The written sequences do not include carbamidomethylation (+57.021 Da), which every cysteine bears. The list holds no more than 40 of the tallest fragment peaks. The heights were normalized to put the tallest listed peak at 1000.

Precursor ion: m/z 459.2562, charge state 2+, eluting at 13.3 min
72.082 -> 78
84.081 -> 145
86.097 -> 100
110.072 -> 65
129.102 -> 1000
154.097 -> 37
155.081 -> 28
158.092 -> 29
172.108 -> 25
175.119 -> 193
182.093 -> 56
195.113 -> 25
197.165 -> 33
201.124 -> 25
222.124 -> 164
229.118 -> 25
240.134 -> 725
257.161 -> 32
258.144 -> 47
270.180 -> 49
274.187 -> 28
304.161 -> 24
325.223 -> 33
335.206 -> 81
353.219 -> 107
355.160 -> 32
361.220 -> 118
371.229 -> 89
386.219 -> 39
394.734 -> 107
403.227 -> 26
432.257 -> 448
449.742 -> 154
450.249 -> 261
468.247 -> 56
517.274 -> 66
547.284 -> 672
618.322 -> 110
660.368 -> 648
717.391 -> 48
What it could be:
- EKIDASVR (confidence 99%)
Chemical formula: C38H68N12O14 | Monoisotopic mass: 916.4978 Da | Precursor error: +0.1 ppm | Explained intensity: 66% | Bonds covered: 7 of 7 | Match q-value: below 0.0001 | Observed mass: 916.498 Da
Fragment annotation:
72.082 -> 78 V immonium
84.081 -> 145 K-NH3 immonium
86.097 -> 100 L/I immonium
110.072 -> 65 n/a
129.102 -> 1000 n/a
154.097 -> 37 n/a
155.081 -> 28 n/a
158.092 -> 29 y1-NH3
172.108 -> 25 n/a
175.119 -> 193 y1
182.093 -> 56 n/a
195.113 -> 25 n/a
197.165 -> 33 n/a
201.124 -> 25 int ID-CO
222.124 -> 164 n/a
229.118 -> 25 int ID
240.134 -> 725 b2-H2O
257.161 -> 32 y2-NH3
258.144 -> 47 b2
270.180 -> 49 n/a
274.187 -> 28 y2
304.161 -> 24 n/a
325.223 -> 33 n/a
335.206 -> 81 n/a
353.219 -> 107 b3-H2O
355.160 -> 32 n/a
361.220 -> 118 y3
371.229 -> 89 b3
386.219 -> 39 y7-NH3²⁺
394.734 -> 107 y7²⁺
403.227 -> 26 n/a
432.257 -> 448 y4
449.742 -> 154 n/a
450.249 -> 261 precursor-H2O²⁺
468.247 -> 56 b4-H2O
517.274 -> 66 n/a
547.284 -> 672 y5
618.322 -> 110 n/a
660.368 -> 648 y6
717.391 -> 48 n/a
Apparently also in the isolation window: QAVTNVER (2+, m/z 458.75): y2 304.161, y3 403.227, y4 517.274, y5 618.322, y6 717.391

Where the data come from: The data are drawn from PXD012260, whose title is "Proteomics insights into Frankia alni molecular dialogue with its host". The sample was sourced from Frankia alni ACN14a. Sample conditions: strain: ACN14a. Protein cleavage by trypsin. MS instrument: Q Exactive.